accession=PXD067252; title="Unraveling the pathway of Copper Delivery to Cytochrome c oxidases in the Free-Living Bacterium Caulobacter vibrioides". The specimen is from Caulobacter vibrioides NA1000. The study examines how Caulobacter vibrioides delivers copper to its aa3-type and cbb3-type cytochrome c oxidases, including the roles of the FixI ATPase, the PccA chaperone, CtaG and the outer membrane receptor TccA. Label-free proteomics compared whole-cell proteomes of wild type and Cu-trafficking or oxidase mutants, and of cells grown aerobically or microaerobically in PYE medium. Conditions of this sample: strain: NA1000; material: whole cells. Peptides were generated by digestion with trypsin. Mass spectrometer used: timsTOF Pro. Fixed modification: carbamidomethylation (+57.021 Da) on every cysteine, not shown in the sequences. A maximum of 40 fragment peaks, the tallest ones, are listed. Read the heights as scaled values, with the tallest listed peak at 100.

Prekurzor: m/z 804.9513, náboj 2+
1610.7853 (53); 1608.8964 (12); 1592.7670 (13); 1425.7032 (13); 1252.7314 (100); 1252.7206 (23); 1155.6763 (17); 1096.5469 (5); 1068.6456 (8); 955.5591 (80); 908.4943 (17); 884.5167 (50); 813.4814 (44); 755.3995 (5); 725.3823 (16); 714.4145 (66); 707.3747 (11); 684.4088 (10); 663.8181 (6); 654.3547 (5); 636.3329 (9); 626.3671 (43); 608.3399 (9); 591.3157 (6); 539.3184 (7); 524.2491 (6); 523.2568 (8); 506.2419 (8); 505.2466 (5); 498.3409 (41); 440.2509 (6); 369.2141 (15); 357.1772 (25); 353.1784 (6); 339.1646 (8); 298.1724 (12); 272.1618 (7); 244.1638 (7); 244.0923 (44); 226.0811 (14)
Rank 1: ENLPSIAAVSEPILR
Match confidence: very high
Molecular formula: C71H121N19O23
Calculated mass: 1607.8883 Da
Error: -0.1 ppm
Backbone bonds with an ion: 9 of 14
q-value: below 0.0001
Source protein: Aminoacyl peptidase (CCNA_02753, A0A0H3C9W9)
Position in protein: 67-81
Organism: Caulobacter vibrioides
Residues whose order the peaks leave open: E1-N2, S10-E11, P12-R15
Peaks accounted for: b2-18 at 226.08, b2 at 244.09, int. SIA at 272.16, b3-18 at 339.16, b3 at 357.18, int. PSIA at 369.21, int. PSIAA at 440.25, y4 at 498.34, b5-18 at 523.26, int. PSIAAV at 539.32, b6-18 at 636.33, b6 at 654.35, b7-18 at 707.37, y6 at 714.41, b7 at 725.38, y7 at 813.48, y8 at 884.52, y9 at 955.56, y10 at 1068.65, y11 at 1155.68, y12 at 1252.72, parent at 1608.90